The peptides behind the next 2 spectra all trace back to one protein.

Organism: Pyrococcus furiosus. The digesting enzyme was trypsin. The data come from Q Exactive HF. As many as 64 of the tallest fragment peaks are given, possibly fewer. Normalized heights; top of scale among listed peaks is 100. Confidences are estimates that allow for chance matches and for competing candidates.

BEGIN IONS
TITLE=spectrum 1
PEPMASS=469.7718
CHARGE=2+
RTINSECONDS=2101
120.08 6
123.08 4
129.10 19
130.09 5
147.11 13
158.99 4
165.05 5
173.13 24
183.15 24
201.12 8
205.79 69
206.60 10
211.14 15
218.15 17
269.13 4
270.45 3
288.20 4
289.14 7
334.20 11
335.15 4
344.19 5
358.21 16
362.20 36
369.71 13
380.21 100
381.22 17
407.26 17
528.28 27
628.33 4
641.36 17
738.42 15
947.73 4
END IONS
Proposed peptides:
- LSPLFYAK, 99%
Fragment matches: 147.11 (y1+) | 218.15 (y2+) | 381.22 (y3+) | 528.28 (y4+) | 641.36 (y5+) | 738.42 (y6+) | 369.71 (y6++) | 201.12 (b2+) | 129.10 (y1-H2O+) | 130.09 (y1-NH3+) | 173.13 (a2+) | 358.21 (PLF internal) | 120.08 (immonium F)

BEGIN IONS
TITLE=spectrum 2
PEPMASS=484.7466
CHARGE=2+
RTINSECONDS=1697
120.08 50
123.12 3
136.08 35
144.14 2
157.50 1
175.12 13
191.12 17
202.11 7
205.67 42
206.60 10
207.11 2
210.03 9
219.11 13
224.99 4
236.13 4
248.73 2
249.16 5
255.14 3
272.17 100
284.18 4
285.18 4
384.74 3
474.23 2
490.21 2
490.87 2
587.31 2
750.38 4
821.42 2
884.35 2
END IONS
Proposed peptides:
- FAYLSDPR, 99%
Fragment matches: 175.12 (y1+) | 272.17 (y2+) | 474.23 (y4+) | 587.31 (y5+) | 750.38 (y6+) | 821.42 (y7+) | 219.11 (b2+) | 255.14 (y2-NH3+) | 191.12 (a2+) | 120.08 (immonium F) | 136.08 (immonium Y)

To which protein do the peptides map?
S9 family peptidase (PFDSM3638_01530, A0A5C0XQD1).

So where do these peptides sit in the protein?
FAYLSDPR (14-21), LSPLFYAK (526-533).

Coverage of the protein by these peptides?
In residues: 16 of 620, or 3%.